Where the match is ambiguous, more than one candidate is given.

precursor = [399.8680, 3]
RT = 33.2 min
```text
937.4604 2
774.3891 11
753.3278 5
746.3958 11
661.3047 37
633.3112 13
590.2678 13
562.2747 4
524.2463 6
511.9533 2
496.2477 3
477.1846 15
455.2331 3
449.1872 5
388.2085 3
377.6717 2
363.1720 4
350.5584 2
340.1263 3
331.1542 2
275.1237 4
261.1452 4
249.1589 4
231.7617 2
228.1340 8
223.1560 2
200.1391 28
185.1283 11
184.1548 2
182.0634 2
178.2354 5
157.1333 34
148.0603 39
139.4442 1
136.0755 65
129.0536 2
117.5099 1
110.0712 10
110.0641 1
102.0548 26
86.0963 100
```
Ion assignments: 148.0603 -> y1, 261.1452 -> y2, 185.1283 -> b2, 524.2463 -> b5, 661.3047 -> b6, 331.1542 -> b6++, 774.3891 -> b7, 937.4604 -> b8, 157.1333 -> a2, 496.2477 -> a5, 633.3112 -> a6, 746.3958 -> a7, 275.1237 -> internal HH, 340.1263 -> internal SDH, 388.2085 -> internal HHI, 477.1846 -> internal SDHH, 86.0963 -> immonium L/I, 102.0548 -> immonium E, 110.0712 -> immonium H, 136.0755 -> immonium Y
Ranking:
1. ALSDHHIYLE: 98%
Modifications: none | Elemental formula: C54H80N14O17 | Monoisotopic mass: 1196.5826 Da | Precursor mass error: -0.3 ppm | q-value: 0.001 | Measured neutral mass: 1196.582 Da | Cleavage: one end was not made by the enzyme | Residues whose order the peaks leave open: A1-L2, S3-H5

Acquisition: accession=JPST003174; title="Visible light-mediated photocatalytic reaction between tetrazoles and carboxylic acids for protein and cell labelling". The peptides result from digestion with trypsin. Peptide fragmentation: HCD.